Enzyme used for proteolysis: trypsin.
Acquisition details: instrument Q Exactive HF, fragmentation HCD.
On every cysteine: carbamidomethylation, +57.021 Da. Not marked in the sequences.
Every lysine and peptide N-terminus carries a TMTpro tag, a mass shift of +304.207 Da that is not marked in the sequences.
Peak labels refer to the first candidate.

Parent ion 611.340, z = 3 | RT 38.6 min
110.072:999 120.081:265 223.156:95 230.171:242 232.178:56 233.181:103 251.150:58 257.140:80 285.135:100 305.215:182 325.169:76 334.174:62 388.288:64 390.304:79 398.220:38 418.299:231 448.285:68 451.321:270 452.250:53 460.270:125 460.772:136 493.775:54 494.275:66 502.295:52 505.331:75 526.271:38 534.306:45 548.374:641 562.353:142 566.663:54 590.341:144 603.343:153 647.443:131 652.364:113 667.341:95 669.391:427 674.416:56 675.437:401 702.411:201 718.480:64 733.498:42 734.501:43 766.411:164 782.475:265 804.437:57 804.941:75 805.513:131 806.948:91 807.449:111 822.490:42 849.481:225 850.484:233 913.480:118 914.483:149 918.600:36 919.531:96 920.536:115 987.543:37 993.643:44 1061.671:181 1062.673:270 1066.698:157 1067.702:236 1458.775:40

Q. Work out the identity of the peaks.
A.
* 451.32 = y1
* 669.39 = y2
* 782.48 = y3
* 919.53 = y4
* 460.27 = y4++
* 452.25 = b1
* 667.34 = b3
* 766.41 = b4
* 913.48 = b5
* 652.36 = y2-NH3
* 502.30 = b2-CH4SO
* 603.34 = b3-CH4SO
* 702.41 = b4-CH4SO
* 849.48 = b5-CH4SO
* 398.22 = FHI internal
* 110.07 = immonium H
* 120.08 = immonium F
* 305.22 = intact tag
* 460.77 = y4++ M+1
* 850.48 = b5-CH4SO M+1

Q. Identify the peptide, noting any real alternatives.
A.
* M(+15.99)NTVFHIW(+31.99)K	probable, 90%

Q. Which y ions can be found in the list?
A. y1, y2, y3 and y4.